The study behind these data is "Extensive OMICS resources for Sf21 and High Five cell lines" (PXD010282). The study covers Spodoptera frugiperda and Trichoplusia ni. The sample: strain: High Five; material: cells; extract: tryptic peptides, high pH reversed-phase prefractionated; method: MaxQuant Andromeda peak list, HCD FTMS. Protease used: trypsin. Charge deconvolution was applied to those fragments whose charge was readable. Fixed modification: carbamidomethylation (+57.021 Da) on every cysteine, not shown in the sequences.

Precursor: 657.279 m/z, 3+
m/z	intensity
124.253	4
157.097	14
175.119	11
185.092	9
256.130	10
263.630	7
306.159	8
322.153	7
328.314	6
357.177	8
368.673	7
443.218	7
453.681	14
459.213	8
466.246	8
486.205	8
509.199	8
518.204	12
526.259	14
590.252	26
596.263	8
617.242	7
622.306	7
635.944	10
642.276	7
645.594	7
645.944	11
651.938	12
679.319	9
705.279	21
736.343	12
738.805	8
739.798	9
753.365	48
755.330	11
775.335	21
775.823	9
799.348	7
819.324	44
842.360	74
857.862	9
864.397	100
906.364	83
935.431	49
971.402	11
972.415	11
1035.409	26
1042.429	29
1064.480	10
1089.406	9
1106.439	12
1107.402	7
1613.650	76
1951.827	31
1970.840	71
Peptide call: SPATHGAGGQAESNDMHM[+15.9949]R
Confidence: 55%
Other candidates: SPATHGAGGQAESNDM[+15.9949]HMR [40%]
Localization is not certain.
Observed mass: 1968.815 Da
Marked peaks, taking the likeliest candidate: 157.097: a2, 175.119: y1, 185.092: b2, 256.130: b3, 322.153: y2, 357.177: b4, 368.673: b9++, 453.681: y7++, 459.213: y3, 486.205: y8-CH4SO++, 509.199: y8-H2O++, 518.204: y8++, 526.259: y4-CH4SO, 590.252: y4, 622.306: b7, 635.944: precursor-CH4SO+++, 679.319: b8, 705.279: y5, 736.343: b9, 738.805: y14++, 755.330: y6-CH4SO, 819.324: y6, 842.360: y7-CH4SO, 857.862: y16++, 864.397: b10, 906.364: y7, 935.431: b11, 971.402: y8-CH4SO, 1035.409: y8, 1064.480: b12, 1089.406: y9-NH3, 1106.439: y9, 1613.650: y15